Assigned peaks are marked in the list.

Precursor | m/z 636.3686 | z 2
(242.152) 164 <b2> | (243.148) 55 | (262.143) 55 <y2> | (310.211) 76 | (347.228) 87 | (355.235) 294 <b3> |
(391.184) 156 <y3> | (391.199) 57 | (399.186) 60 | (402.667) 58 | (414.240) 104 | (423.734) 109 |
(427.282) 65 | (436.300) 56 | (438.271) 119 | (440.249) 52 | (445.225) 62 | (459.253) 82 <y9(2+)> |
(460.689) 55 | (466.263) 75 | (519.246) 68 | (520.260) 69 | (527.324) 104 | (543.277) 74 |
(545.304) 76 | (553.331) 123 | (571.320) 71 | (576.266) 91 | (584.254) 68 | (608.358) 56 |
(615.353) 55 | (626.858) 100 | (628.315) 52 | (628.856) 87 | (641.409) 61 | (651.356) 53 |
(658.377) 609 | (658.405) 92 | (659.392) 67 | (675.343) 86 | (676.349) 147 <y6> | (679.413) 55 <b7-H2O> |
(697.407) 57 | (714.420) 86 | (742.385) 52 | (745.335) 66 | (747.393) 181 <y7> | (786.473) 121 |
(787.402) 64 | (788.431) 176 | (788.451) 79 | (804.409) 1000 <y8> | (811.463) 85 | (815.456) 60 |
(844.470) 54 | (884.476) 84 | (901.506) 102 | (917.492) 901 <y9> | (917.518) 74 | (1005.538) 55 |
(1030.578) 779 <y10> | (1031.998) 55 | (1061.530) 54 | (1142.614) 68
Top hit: LQLLGATAIEDK
Estimated confidence: very strong
PTMs: none | Chemical formula: C56H98N14O19 | Calculated mass: 1270.7133 Da | Intensity explained: 46% | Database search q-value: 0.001 | Protein: Phospholipid-transporting ATPase IA (ATP8A1, Q9Y2Q0) | Species: Homo sapiens | Precursor neutral mass: 1270.723 Da | Stretches of unproven order: L1-Q2, T7-I9, D11-K12

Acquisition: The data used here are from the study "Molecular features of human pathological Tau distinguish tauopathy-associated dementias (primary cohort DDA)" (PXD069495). Species: Homo sapiens. The proteins had been digested by trypsin. These spectra were measured on timsTOF Pro.